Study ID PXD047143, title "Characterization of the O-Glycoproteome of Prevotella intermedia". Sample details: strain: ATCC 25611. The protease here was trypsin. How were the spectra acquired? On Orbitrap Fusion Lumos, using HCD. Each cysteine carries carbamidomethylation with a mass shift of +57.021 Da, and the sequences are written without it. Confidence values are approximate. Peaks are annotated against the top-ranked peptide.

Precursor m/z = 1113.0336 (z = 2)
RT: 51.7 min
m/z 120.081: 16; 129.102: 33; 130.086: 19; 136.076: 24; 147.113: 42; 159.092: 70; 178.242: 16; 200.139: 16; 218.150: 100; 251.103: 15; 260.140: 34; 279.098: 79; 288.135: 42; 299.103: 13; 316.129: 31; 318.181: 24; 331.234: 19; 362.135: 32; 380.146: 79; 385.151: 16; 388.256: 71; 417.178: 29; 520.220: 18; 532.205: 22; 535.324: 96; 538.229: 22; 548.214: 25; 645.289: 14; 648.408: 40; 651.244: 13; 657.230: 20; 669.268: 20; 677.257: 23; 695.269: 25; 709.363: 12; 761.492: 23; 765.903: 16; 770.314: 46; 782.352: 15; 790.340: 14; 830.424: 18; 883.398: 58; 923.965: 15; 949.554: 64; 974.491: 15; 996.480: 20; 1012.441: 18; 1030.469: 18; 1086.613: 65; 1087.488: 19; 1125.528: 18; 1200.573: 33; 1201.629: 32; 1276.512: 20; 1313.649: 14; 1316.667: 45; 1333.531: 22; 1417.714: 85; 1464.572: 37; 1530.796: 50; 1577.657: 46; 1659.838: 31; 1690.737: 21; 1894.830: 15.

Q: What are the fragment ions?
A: 147.11 is y1 +K, 218.15 is y2 +A, 331.23 is y3 +I, 388.26 is y4 +G, 535.32 is y5 +F, 648.41 is y6 +I, 761.49 is y7 +L, 949.55 is y9 +GM, 1086.61 is y10 +H, 1316.67 is y12 +DD, 1417.71 is y13 +T, 709.36 is y13++, 1530.80 is y14 +L, 765.90 is y14++, 1659.84 is y15 +E, 830.42 is y15++, 279.10 is b2 +YD, 380.15 is b3 +T, 695.27 is b5 +WE, 1276.51 is b10, 1333.53 is b11 +G, 1464.57 is b12 +M, 1577.66 is b13 +L, 1690.74 is b14 +I, 1894.83 is b16 +FG, 129.10 is y1-H2O, 130.09 is y1-NH3, 200.14 is y2-H2O, 362.14 is b3-H2O, 548.21 is b4-H2O, 677.26 is b5-H2O, 790.34 is b6-H2O, 251.10 is a2, 260.14 is int(TW-CO), 288.14 is int(TW), 316.13 is int(WE), 318.18 is int(IFG), 417.18 is int(TWE), 532.21 is int(DTWE), 120.08 is imm F, 136.08 is imm Y, 159.09 is imm W

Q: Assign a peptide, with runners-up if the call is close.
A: YDTWELTDDHGMLIFGIAK, 0.99

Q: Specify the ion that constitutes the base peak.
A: The ion at m/z 218.150 is y2, corresponding to the last 2 residues (AK), charge 1+.

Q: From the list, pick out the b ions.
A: b2, b3, b5, b10, b11, b12, b13, b14 and b16.

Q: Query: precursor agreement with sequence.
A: m/z calculated: 1113.0328. Resulting error: +0.7 ppm.